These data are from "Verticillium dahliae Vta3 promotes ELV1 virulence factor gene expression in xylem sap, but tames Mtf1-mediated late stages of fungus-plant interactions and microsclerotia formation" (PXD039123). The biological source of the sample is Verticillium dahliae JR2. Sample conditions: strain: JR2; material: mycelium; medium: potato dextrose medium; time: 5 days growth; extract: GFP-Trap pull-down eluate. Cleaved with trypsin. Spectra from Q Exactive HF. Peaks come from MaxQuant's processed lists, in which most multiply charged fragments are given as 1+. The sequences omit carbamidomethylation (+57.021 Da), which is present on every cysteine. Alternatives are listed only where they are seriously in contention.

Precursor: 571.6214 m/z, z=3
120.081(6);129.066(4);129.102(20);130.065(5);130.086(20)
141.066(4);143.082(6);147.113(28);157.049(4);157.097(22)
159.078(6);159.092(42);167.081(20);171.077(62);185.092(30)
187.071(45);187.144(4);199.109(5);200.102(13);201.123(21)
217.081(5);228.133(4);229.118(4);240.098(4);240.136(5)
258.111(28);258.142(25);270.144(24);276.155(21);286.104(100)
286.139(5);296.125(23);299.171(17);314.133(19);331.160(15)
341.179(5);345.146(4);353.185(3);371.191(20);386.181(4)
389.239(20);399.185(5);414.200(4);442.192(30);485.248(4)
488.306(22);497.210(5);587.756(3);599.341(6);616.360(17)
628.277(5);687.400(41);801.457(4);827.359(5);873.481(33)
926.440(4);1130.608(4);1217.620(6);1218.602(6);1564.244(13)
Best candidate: (ac)-GADIPSEQWAQVIEK, probability 99%
Mods: acetylation on the N-terminus | Calculated mass: 1711.8417 Da | Mass error: +0.4 ppm | Explained intensity: 84% | Bond coverage: 11 of 14 | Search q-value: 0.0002 | From protein: alcohol dehydrogenase (BJF96_g4110, A0A2J8CIU0)
Explained peaks: y1-H2O 129.102 | y1-NH3 130.086 | a2 143.082 | y1 147.113 | int. PS-CO 157.097 | int. AD-CO 159.078 | W immonium 159.092 | int. PS-H2O 167.081 | b2 171.077 | int. PS 185.092 | int. AD 187.071 | int. AQ 200.102 | int. DI-CO 201.123 | int. SE 217.081 | int. QV 228.133 | int. DI 229.118 | a3 258.111 | y2-H2O 258.142 | y2 276.155 | b3 286.104 | int. PSE-H2O 296.125 | int. AQV 299.171 | int. PSE 314.133 | a4 371.191 | int. QWA 386.181 | y3 389.239 | b4 399.185 | int. PSEQ 442.192 | int. WAQV 485.248 | y4 488.306 | y5-NH3 599.341 | y5 616.360 | y6 687.400 | y7 873.481 | y10 1217.620